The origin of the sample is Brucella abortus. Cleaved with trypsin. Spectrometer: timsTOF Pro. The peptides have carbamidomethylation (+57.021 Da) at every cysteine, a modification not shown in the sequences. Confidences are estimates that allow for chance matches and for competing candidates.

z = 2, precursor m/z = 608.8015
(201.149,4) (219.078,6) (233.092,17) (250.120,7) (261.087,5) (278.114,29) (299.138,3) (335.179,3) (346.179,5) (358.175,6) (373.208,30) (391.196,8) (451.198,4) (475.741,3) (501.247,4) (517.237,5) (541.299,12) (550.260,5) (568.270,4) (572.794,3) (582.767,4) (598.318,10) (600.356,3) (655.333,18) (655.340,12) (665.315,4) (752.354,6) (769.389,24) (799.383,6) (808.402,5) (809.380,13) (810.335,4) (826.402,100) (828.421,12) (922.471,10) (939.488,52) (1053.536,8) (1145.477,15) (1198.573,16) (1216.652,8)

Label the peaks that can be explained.
373.208 y3 +PEK
541.299 y5 +PA
598.318 y6 +G
655.340 y7 +G
769.389 y8 +N
826.402 y9 +G
939.488 y10 +I
1053.536 y11 +N
278.114 b2 +YN
391.196 b3 +I
752.354 y8-NH3
808.402 y9-H2O
809.380 y9-NH3
922.471 y10-NH3
261.087 b2-NH3
250.120 a2

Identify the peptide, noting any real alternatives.
YNIGNGGPAPEK (prob. 0.99)